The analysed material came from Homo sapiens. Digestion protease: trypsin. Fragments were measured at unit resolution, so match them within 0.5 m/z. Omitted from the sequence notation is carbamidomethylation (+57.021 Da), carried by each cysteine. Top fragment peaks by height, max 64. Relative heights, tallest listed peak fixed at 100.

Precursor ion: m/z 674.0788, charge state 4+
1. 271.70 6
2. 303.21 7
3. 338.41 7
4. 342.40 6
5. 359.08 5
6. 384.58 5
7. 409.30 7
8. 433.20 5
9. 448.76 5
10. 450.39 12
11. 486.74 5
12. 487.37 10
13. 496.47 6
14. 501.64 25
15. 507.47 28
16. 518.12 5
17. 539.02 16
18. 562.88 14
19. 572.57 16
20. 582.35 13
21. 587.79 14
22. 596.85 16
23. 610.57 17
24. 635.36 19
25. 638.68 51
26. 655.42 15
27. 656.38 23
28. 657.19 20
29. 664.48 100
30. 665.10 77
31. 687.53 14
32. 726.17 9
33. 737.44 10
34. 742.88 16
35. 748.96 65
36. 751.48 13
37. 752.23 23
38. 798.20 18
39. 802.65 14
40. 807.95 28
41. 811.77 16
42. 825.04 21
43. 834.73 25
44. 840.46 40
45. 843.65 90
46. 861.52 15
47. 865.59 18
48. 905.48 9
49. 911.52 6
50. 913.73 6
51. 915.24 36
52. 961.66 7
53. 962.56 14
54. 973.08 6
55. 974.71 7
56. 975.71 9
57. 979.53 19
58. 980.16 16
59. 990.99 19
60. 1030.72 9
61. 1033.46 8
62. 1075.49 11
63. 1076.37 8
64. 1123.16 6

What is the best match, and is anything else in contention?
RLQEDKEQM(+15.99)AQQLAE(+14.02)ETQGFQR
Assignment confidence: 0.85

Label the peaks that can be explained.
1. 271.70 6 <?>
2. 303.21 7 <y2>
3. 338.41 7 <?>
4. 342.40 6 <?>
5. 359.08 5 <?>
6. 384.58 5 <?>
7. 409.30 7 <?>
8. 433.20 5 <?>
9. 448.76 5 <?>
10. 450.39 12 <y3>
11. 486.74 5 <?>
12. 487.37 10 <?>
13. 496.47 6 <?>
14. 501.64 25 <b12³⁺>
15. 507.47 28 <y4>
16. 518.12 5 <?>
17. 539.02 16 <?>
18. 562.88 14 <b14³⁺>
19. 572.57 16 <?>
20. 582.35 13 <?>
21. 587.79 14 <?>
22. 596.85 16 <?>
23. 610.57 17 <b15³⁺>
24. 635.36 19 <y5>
25. 638.68 51 <?>
26. 655.42 15 <?>
27. 656.38 23 <?>
28. 657.19 20 <?>
29. 664.48 100 <?>
30. 665.10 77 <?>
31. 687.53 14 <b11²⁺>
32. 726.17 9 <?>
33. 737.44 10 <?>
34. 742.88 16 <?>
35. 748.96 65 <b19³⁺>
36. 751.48 13 <b12²⁺ or y13-H2O²⁺>
37. 752.23 23 <?>
38. 798.20 18 <?>
39. 802.65 14 <?>
40. 807.95 28 <b13²⁺>
41. 811.77 16 <?>
42. 825.04 21 <?>
43. 834.73 25 <?>
44. 840.46 40 <?>
45. 843.65 90 <b14²⁺>
46. 861.52 15 <?>
47. 865.59 18 <y7>
48. 905.48 9 <?>
49. 911.52 6 <?>
50. 913.73 6 <?>
51. 915.24 36 <b15²⁺>
52. 961.66 7 <?>
53. 962.56 14 <y16²⁺>
54. 973.08 6 <?>
55. 974.71 7 <?>
56. 975.71 9 <?>
57. 979.53 19 <b16²⁺>
58. 980.16 16 <?>
59. 990.99 19 <?>
60. 1030.72 9 <?>
61. 1033.46 8 <?>
62. 1075.49 11 <?>
63. 1076.37 8 <?>
64. 1123.16 6 <?>